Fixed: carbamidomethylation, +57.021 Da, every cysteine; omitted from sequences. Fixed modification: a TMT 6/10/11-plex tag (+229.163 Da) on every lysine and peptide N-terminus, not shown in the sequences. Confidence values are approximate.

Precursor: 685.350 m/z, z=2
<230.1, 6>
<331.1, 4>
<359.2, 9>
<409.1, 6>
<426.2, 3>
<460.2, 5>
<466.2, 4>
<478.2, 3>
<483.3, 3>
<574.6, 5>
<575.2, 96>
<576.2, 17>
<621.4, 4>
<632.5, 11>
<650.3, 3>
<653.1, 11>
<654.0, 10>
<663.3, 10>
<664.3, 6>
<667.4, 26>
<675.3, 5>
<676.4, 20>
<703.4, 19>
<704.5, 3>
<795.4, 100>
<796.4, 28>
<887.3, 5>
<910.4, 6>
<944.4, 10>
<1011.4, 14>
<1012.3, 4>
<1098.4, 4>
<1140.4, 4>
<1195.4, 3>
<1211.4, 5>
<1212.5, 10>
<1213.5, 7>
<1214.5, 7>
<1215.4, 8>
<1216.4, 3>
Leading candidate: ETDGAPSGPGPR
Posterior probability: 0.99
Other contenders: none
Mods: only the fixed ones
Bonds covered: 8 of 11
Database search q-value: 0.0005
Protein: Centriole, cilia and spindle-associated protein (Ccsap, Q8QZT2)
Species: Mus musculus
Observed mass: 1368.685 Da
Order taken from the database: G4-A5, P6-S7, P9-G10
Annotated peaks: 331.1 [a1], 359.2 [b1], 409.1 [y4-NH3], 426.2 [y4], 460.2 [b2], 466.2 [y5-NH3], 483.3 [y5], 575.2 [b3], 576.2 [b3 isotope], 650.3 [y7-NH3], 667.4 [y7], 675.3 [a5], 676.4 [precursor-H2O 2+], 703.4 [b5], 704.5 [b5 isotope], 795.4 [y9], 796.4 [y9 isotope], 887.3 [b7], 910.4 [y10], 944.4 [b8], 1011.4 [y11], 1012.3 [y11 isotope], 1098.4 [b10], 1195.4 [b11]

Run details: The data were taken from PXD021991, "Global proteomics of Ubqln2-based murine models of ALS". Organisms in this study: Homo sapiens and Mus musculus. Experimental condition: material: hippocampus; tmt channels: Ubqln2 knockout and wild type littermates mixed; method: TMT10-plex SPS-MS3, Orbitrap Fusion; fraction: 4. Digestion enzyme: trypsin. Fragmentation mode: CID. Low-resolution MS/MS; allow 0.5 m/z on fragment masses.